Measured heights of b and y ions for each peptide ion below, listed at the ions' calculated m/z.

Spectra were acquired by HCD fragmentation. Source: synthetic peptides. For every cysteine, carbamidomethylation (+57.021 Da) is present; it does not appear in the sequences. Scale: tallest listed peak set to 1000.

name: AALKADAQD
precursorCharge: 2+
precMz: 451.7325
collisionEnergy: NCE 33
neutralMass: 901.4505
peak_mz               Relative intensity    label
134.045               1000                  y1
143.081               938                   b2
256.166               110                   b3
262.103               86                    y2
285.666               26                    b6(2+)
321.184               27                    b7(2+)
384.261               245                   b4
455.298               218                   b5
570.325               748                   b6
641.362               646                   b7
647.299               174                   y6
760.384               253                   y7
END

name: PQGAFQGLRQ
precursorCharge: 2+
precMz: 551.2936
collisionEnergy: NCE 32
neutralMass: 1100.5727
peak_mz               Relative intensity    label
147.076               29                    y1
226.119               298                   b2
283.140               101                   b3
303.178               40                    y2
354.177               68                    b4
374.709               6                     y6(2+)
416.262               19                    y3
473.283               189                   y4
478.259               18                    b9(2+)
501.246               17                    b5
502.767               26                    y9(2+)
601.342               134                   y5
629.304               12                    b6
748.410               277                   y6
819.447               108                   y7
876.469               1000                  y8
955.511               8                     b9
1004.527              297                   y9
END

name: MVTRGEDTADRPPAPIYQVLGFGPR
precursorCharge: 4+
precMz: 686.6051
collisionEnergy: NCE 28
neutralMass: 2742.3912
peak_mz               Relative intensity    label
175.119               49                    y1
272.172               32                    y2
323.687               29                    y6(2+)
329.193               104                   y3
476.262               133                   y4
499.909               20                    b14(3+)
518.782               31                    y9(2+)
532.260               62                    b15(3+)
533.283               757                   y5
569.954               33                    b16(3+)
646.367               628                   y6
700.018               40                    b19(3+)
745.436               301                   y7
749.359               681                   b14(2+)
756.720               26                    b21(3+)
838.435               81                    y23(3+)
854.428               1000                  b16(2+)
871.458               29                    y24(3+)
873.494               156                   y8
927.505               32                    y17(2+)
935.959               330                   b17(2+)
999.989               418                   b18(2+)
1035.542              56                    y19(2+)
1036.557              103                   y9
1049.523              172                   b19(2+)
1076.468              31                    b10
1134.576              24                    b21(2+)
END

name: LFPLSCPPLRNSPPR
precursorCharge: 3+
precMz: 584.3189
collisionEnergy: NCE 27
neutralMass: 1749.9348
peak_mz               Relative intensity    label
175.119               10                    y1
261.160               83                    b2
272.172               21                    y2
358.213               7                     b3
369.224               4                     y3
517.299               62                    y9(2+)
597.314               43                    y10(2+)
640.830               407                   y11(2+)
697.372               165                   y12(2+)
726.401               33                    y6
745.898               1000                  y13(2+)
819.433               11                    y14(2+)
END

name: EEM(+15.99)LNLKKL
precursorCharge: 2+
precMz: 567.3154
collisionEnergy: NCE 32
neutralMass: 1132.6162
peak_mz               Relative intensity    label
132.102               159                   y1
259.092               246                   b2
260.197               1000                  y2
308.213               21                    y5(2+)
364.755               68                    y6(2+)
388.292               473                   y3
406.128               281                   b3
438.273               329                   y7(2+)
501.376               241                   y4
501.768               311                   b8(2+)
502.794               136                   y8(2+)
519.212               39                    b4
615.419               499                   y5
633.255               65                    b5
728.503               412                   y6
746.339               78                    b6
875.538               301                   y7
1002.529              89                    b8
1004.581              38                    y8
END

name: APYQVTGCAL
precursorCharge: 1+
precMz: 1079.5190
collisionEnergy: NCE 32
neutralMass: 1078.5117
peak_mz               Relative intensity    label
169.097               264                   b2
203.139               17                    y2
332.160               276                   b3
363.170               69                    y3
420.191               17                    y4
460.219               1000                  b4
521.239               75                    y5
559.287               428                   b5
620.307               49                    y6
660.335               101                   b6
717.357               87                    b7
748.366               20                    y7
877.387               90                    b8
948.424               43                    b9
1008.482              31                    y9
END

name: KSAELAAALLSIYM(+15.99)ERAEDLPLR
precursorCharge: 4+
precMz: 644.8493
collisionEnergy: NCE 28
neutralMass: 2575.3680
peak_mz               Relative intensity    label
175.119               80                    y1
288.203               36                    y2
300.671               23                    b6(2+)
336.190               50                    b7(2+)
371.708               142                   y6(2+)
385.256               28                    y3
416.214               26                    b4
428.250               83                    b9(2+)
484.792               34                    b10(2+)
498.340               157                   y4
507.929               37                    y12(3+)
528.308               37                    b11(2+)
529.298               25                    b5
549.799               51                    y9(2+)
574.635               33                    y14(3+)
600.335               67                    b6
612.329               50                    y15(3+)
623.316               86                    y10(2+)
671.372               150                   b7
704.848               565                   y11(2+)
742.409               459                   y6
761.390               320                   y12(2+)
804.906               1000                  y13(2+)
855.493               413                   b9
861.448               421                   y14(2+)
882.472               84                    b16(2+)
917.990               79                    y15(2+)
953.509               46                    y16(2+)
968.578               52                    b10
1055.609              32                    b11
END

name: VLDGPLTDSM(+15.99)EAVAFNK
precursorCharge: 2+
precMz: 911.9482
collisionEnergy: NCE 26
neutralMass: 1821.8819
peak_mz               Relative intensity    label
147.113               138                   y1
213.160               179                   b2
261.156               478                   y2
328.187               124                   b3
408.224               354                   y3
479.261               1000                  y4
578.330               161                   y5
719.848               961                   y13(2+)
748.359               617                   y14(2+)
805.872               480                   y15(2+)
811.420               384                   b8
862.414               396                   y16(2+)
925.445               128                   y8
1012.477              385                   y9
1127.504              665                   y10
1228.551              737                   y11
1245.567              183                   b12
1344.635              156                   b13
1438.688              199                   y13
END

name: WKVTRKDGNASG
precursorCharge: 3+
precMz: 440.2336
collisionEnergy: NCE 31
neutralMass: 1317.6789
peak_mz               Relative intensity    label
163.071               1000                  y2
234.108               34                    y3
315.182               149                   b2
414.250               115                   b3
453.225               25                    y9(2+)
457.764               30                    b7(2+)
486.275               174                   b8(2+)
502.760               373                   y10(2+)
515.298               82                    b4
543.296               292                   b9(2+)
566.807               532                   y11(2+)
578.815               391                   b10(2+)
622.331               55                    b11(2+)
905.444               58                    y9
971.542               61                    b8
1004.512              30                    y10
END

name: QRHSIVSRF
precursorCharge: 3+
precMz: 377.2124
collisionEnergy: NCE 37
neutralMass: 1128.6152
peak_mz               Relative intensity    label
166.086               184                   y1
211.617               190                   b3(2+)
255.133               83                    b4(2+)
285.167               337                   b2
322.187               141                   y2
409.219               512                   y3
422.226               374                   b3
423.235               108                   y7(2+)
508.288               1000                  y4
621.372               136                   y5
708.404               111                   y6
END